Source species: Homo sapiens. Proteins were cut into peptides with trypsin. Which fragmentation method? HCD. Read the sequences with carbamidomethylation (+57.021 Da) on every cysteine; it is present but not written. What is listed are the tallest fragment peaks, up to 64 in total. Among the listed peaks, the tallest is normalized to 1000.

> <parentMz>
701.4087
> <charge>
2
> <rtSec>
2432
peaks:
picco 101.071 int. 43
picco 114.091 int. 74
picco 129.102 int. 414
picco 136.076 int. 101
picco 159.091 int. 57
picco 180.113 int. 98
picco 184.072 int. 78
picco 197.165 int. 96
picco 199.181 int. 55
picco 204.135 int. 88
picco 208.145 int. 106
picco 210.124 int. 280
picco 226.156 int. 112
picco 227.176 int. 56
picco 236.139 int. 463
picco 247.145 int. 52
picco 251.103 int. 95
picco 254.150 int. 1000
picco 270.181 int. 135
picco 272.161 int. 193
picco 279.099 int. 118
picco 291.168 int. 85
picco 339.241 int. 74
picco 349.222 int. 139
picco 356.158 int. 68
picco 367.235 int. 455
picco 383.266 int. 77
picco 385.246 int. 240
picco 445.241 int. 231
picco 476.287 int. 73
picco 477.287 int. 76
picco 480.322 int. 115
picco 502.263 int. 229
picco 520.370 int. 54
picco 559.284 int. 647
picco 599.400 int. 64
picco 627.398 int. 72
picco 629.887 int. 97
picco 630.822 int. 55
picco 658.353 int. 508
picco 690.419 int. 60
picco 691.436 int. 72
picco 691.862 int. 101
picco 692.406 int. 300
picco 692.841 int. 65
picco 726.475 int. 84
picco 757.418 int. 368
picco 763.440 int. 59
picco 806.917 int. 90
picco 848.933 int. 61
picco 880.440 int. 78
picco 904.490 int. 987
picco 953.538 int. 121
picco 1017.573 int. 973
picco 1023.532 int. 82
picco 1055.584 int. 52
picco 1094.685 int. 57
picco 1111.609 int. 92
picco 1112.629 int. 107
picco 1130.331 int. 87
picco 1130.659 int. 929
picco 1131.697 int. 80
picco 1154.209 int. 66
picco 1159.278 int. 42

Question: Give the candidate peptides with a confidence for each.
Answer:
* (ac)-TKIIFVVGGPGSGK [0.98]

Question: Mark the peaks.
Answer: 204.14 (y2+), 291.17 (y3+), 445.24 (y5+), 502.26 (y6+), 559.28 (y7+), 658.35 (y8+), 757.42 (y9+), 904.49 (y10+), 1017.57 (y11+), 1130.66 (y12+), 629.89 (y13++), 272.16 (b2+), 385.25 (b3+), 129.10 (y1-H2O+), 254.15 (b2-H2O+), 367.24 (b3-H2O+), 480.32 (b4-H2O+), 692.41 (p-H2O++), 199.18 (internal-II-CO), 227.18 (internal-II), 247.15 (internal-FV)